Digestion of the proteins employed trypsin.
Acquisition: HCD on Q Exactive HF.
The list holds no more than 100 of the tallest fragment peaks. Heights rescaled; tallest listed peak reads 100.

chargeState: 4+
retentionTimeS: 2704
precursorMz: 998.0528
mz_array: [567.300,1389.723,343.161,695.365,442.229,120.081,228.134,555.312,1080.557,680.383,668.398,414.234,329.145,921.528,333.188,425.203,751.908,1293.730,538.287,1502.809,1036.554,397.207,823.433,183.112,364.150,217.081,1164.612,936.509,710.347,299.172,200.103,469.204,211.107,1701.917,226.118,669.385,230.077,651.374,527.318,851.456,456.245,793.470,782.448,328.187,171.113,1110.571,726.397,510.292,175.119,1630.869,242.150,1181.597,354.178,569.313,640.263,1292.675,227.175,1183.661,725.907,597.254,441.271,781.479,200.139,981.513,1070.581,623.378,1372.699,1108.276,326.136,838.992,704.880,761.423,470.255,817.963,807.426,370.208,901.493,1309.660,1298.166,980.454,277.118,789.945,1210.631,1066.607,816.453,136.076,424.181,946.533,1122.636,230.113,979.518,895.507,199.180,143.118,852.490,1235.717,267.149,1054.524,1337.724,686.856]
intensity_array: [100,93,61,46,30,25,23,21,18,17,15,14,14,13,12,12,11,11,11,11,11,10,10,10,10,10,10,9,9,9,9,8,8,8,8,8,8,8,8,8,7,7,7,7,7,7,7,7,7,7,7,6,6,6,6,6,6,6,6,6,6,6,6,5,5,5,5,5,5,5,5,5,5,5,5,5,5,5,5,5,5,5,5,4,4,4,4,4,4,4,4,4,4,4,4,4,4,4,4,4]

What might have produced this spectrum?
{"LNDVLLLQLDRPATLNTQVAVAQLPQQDQLLPHGTR": 0.99}

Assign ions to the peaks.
{"143.12": "VA-CO internal", "171.11": "VA internal", "175.12": "y1", "199.18": "LL-CO internal", "200.10": "AQ internal", "200.14": "a2", "211.11": "b2-NH3", "226.12": "PQ internal", "227.18": "LL internal", "228.13": "b2", "230.08": "ND internal", "230.11": "TQ internal", "242.15": "LQ internal", "299.17": "QVA internal", "326.14": "b3-NH3", "328.19": "DVL internal", "329.15": "NDV internal", "333.19": "y3", "343.16": "b3", "354.18": "PQQ internal", "370.21": "AVAQ internal", "414.23": "a4", "425.20": "b4-NH3", "441.27": "DVLL internal", "442.23": "b4", "469.20": "PQQD internal", "527.32": "a5", "538.29": "b5-NH3", "555.31": "b5", "567.30": "y5", "651.37": "b6-NH3", "668.40": "b6", "680.38": "y6", "686.86": "y12-NH3++", "695.37": "y12++", "710.35": "PQQDQL internal", "751.91": "y13++", "781.48": "b7", "793.47": "y7", "807.43": "y14-NH3++", "851.46": "y15++", "895.51": "b16++", "921.53": "y8", "936.51": "y17++", "1036.55": "y9", "1164.61": "y10", "1292.68": "y11", "1372.70": "y12-NH3", "1389.72": "y12", "1502.81": "y13", "1630.87": "y14", "1701.92": "y15"}

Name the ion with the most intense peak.
Assignment for m/z 567.300: y5, i.e. the last 5 residues (PHGTR), charge 1+.